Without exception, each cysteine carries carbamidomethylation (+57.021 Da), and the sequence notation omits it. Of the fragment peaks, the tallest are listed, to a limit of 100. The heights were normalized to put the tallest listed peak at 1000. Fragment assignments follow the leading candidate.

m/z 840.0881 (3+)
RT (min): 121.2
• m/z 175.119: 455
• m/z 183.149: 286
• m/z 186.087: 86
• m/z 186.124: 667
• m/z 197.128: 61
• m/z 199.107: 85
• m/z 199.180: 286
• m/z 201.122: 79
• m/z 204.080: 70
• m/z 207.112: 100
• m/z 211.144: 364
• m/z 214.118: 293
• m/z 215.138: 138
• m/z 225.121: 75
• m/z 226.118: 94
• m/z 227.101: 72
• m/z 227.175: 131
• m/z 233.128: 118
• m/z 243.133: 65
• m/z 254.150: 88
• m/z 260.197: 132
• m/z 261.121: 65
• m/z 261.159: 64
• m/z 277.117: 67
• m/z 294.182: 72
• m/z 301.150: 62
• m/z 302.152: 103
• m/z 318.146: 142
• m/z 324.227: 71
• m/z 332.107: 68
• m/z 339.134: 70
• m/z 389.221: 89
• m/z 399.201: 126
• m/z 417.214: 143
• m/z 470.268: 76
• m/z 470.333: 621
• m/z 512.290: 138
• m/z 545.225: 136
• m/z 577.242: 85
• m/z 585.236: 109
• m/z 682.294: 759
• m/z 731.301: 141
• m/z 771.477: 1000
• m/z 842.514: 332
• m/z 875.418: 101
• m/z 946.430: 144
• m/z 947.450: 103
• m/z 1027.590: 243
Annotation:
183.149  int PI-CO
186.087  int NA
186.124  a2
199.180  int II-CO
211.144  int PI
214.118  b2
226.118  int APG
227.175  int II
233.128  int PY-CO
260.197  y2
261.121  int PY
301.150  b3
302.152  int PGF
318.146  int PYG
324.227  int PII
332.107  int SDE
399.201  int PGFP
417.214  int PYGV
470.333  y4
512.290  int PGFPI
545.225  b5
577.242  int PYGVC
731.301  b6
771.477  y7
842.514  y8
1027.590  y10
Candidate: NVSDEWPYGVCAINAAPGFPIIK (confidence 90%)
PTMs: only the fixed ones
Formula: C116H172N28O33S
Calculated mass: 2517.2362 Da
Mass error: +2.5 ppm
Share of listed intensity explained: 67%
Bonds covered: 9 of 22
From protein: Cysteine proteinase (LOC100811719, C6TKC0)
Organism: Glycine max
Order not fixed by the main ion series: N1-V2, D4-E5, P7-I13, N14-A15, P17-F19, P20-I21, I22-K23

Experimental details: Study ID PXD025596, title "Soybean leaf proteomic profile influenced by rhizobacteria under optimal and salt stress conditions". Species of origin: Glycine max. Recorded for this sample: material: leaf; setting: growth chamber, vermiculite; time: 28 days after planting. Proteolysis was carried out with trypsin. The data come from Q Exactive HF.